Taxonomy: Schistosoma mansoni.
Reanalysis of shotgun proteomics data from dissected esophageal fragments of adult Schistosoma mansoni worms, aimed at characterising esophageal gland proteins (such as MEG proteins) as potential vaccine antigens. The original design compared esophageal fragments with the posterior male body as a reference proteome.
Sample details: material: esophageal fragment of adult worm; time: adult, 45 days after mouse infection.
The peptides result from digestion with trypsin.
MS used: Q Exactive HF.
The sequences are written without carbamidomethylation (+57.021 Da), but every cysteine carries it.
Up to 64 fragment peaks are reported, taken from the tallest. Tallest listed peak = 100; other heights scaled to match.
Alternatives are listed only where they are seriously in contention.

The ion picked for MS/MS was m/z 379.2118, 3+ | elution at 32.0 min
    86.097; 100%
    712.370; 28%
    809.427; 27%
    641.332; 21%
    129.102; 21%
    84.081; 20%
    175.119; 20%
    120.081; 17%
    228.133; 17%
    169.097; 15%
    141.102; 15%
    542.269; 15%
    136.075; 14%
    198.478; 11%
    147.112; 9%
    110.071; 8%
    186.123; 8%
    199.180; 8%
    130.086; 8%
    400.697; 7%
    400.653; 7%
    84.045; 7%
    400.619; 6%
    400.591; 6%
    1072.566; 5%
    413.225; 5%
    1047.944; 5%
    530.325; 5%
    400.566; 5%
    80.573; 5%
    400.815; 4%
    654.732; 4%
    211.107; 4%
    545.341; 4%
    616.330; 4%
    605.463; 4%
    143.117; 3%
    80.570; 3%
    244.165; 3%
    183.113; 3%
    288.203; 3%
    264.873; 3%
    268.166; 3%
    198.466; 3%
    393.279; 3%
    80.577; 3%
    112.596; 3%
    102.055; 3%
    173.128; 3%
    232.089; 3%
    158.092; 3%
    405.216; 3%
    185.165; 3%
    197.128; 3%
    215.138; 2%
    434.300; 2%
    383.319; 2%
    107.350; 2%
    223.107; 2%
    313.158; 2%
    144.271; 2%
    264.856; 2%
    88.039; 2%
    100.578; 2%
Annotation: imm. E-H2O (84.045), imm. L/I (86.097), imm. E (102.055), imm. H (110.071), PA-CO internal (141.102), y1-NH3 (158.092), PA internal (169.097), y1 (175.119), VP internal (197.128), b2-NH3 (211.107), b2 (228.133), VPA internal (268.166), y7^2 (405.216), y3 (413.225), y4 (542.269), y5 (641.332), y6 (712.370), y7 (809.427)
Ranked matches:
#1 LNVPAVETHR, very high
Formula: C49H82N16O15; Bonds covered: 7 of 9; Organism: Schistosoma mansoni; Observed mass: 1134.614 Da; Residues whose order the peaks leave open: L1-N2, T8-H9